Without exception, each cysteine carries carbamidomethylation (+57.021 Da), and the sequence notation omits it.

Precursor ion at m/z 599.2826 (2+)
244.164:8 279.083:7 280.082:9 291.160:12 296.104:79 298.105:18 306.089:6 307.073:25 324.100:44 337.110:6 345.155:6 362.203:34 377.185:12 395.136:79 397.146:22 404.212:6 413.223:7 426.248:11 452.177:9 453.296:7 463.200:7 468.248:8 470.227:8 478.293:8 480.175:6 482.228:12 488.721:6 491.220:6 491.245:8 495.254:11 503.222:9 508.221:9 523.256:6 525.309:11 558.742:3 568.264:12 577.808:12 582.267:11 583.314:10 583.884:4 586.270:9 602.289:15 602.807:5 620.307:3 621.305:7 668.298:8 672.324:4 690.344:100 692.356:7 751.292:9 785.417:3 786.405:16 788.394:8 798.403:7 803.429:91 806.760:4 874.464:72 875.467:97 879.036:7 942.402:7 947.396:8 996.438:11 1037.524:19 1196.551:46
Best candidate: CYAIAQEASGK
Confidence in the match: confident
Molecular formula: C50H80N14O18S
Error: +0.9 ppm
Share of listed intensity explained: 50%
Bond coverage: 6 of 10
Protein match: Polyribonucleotide nucleotidyltransferase (pnp, A5FJZ1)
Protein positions: 257-267
Residues the ladder does not order: A5-Q6, A8-K11
Ions assigned: a2 = 296.104, b2-H2O = 306.089, b2 = 324.100, y4 = 362.203, b3 = 395.136, y5 = 491.245, b4 = 508.221, y7-H2O = 672.324, y7 = 690.344, y8-H2O = 785.417, y8-NH3 = 786.405, y8 = 803.429, y9 = 874.464, y10 = 1037.524

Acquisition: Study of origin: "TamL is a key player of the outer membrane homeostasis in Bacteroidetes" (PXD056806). Sample species: Flavobacterium johnsoniae. Sample conditions: medium: CYE medium. The digestion used trypsin. Instrument used: timsTOF Pro.